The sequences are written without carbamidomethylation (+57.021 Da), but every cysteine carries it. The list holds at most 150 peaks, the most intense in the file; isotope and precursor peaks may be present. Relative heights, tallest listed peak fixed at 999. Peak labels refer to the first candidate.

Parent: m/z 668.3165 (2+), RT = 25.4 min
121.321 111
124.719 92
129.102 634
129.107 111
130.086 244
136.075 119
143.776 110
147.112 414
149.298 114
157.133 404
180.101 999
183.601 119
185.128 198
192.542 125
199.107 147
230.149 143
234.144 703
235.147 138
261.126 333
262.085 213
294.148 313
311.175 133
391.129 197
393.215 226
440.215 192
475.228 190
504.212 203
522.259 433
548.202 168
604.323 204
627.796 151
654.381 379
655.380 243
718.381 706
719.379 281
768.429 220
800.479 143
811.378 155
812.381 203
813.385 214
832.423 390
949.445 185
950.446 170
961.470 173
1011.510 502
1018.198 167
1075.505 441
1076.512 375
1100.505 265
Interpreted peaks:
mz,ion
147.112,y1 +K
294.148,y2 +M[+15.9949]
393.215,y3 +V
522.259,y4 +E
718.381,y6 +PV
832.423,y7 +N
961.470,y8 +E
1075.505,y9 +N
261.126,b2 +IM[+15.9949]
504.212,b4 +NE
129.102,y1-H2O
130.086,y1-NH3
230.149,y2-CH4SO
654.381,y6-CH4SO
768.429,y7-CH4SO
1011.510,y9-CH4SO
440.215,b4-CH4SO
391.129,internal-M[+15.9949]NE
655.380,y6-CH4SO iso1
719.379,y6 iso1
1076.512,y9 iso1
First choice: IM[+15.9949]NENPVEVM[+15.9949]K
Probability correct: 99%
Other possibilities: none close
Modified residues: oxidation on M2 and oxidation on M10 | Monoisotopic mass: 1334.6210 Da | Cleavages seen: 8 of 10 | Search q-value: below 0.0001 | Species: Flavobacterium johnsoniae | Stretches of unproven order: I1-M2, P6-V7

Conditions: Organism: Flavobacterium johnsoniae UW101. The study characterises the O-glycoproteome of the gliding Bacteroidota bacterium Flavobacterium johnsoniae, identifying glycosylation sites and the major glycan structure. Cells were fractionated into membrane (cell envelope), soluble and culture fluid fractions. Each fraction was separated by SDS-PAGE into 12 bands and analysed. Sample details: strain: UW101; extract: SDS-PAGE gel bands, trypsin digest. Digested with trypsin. Spectra were acquired on Orbitrap Fusion Lumos.